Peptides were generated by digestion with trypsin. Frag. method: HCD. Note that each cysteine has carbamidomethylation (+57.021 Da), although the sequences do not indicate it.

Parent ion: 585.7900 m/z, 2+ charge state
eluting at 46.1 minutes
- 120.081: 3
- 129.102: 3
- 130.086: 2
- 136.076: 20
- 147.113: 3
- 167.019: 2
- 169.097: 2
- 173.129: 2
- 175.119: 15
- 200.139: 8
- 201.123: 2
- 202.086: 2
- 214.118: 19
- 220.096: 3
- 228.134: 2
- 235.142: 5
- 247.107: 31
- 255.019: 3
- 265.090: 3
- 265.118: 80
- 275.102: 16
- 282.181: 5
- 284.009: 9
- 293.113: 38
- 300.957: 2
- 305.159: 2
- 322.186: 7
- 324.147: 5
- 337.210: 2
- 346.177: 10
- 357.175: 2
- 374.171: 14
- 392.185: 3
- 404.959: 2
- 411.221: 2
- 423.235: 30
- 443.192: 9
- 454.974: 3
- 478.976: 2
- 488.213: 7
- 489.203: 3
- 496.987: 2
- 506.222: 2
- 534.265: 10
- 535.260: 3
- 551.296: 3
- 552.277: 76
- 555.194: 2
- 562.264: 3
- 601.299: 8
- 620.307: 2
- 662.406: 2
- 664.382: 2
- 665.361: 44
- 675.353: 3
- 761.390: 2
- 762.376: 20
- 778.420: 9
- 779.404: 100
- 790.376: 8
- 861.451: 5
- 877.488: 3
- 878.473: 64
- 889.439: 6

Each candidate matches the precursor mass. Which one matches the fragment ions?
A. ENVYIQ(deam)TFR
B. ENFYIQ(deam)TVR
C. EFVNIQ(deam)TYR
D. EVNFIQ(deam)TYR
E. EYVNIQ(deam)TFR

The answer is E. How many b and y ions does each candidate match? 6 for A, 1 for B, 1 for C, 1 for D and 10 for E.

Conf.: 99%
Fragment ions:
- 120.08: Imm-F
- 136.08: Imm-Y
- 175.12: y1
- 200.14: int(NI-CO)
- 214.12: int(VN)
- 228.13: int(NI)
- 265.12: a2
- 275.10: b2-H2O
- 293.11: b2
- 305.16: y2-NH3
- 322.19: y2
- 357.18: int(NIQ(deam))
- 374.17: b3-H2O
- 392.19: b3
- 423.24: y3
- 488.21: b4-H2O
- 506.22: b4
- 534.27: y4-H2O
- 552.28: y4
- 601.30: b5-H2O
- 665.36: y5
- 761.39: y6-H2O
- 762.38: y6-NH3
- 779.40: y6
- 861.45: y7-NH3
- 878.47: y7